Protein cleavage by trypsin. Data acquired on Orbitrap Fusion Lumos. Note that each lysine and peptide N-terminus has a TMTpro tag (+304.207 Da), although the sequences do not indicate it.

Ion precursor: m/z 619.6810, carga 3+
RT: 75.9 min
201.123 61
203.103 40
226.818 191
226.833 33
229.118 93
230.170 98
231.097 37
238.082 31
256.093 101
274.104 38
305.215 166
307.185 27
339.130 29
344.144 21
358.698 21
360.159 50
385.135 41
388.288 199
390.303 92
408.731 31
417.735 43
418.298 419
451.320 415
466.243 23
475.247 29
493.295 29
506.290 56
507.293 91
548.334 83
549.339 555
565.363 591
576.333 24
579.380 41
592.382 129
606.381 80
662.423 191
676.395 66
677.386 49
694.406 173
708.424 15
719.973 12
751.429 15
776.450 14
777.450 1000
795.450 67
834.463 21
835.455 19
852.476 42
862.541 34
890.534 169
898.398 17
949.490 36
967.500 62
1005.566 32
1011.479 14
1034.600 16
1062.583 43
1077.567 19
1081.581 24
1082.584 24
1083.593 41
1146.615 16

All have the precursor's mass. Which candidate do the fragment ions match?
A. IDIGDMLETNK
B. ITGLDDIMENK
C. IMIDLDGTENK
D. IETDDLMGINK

Answer: C, IMIDLDGTENK.

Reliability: 99%
Peaks accounted for:
451.320	y1
565.363	y2
694.406	y3
795.450	y4
852.476	y5
967.500	y6
418.298	b1
549.339	b2
662.423	b3
777.450	b4
890.534	b5
1005.566	b6
1062.583	b7
548.334	y2-NH3
676.395	y3-H2O
677.386	y3-NH3
834.463	y5-H2O
835.455	y5-NH3
417.735	y5-H2O^2+
949.490	y6-H2O
475.247	y6-H2O^2+
390.303	a1
862.541	a5
201.123	int ID-CO
203.103	int TE-CO
229.118	int ID
231.097	int TE
256.093	int DGT-H2O
274.104	int DGT
344.144	int DLD
360.159	int MID
305.215	whole tag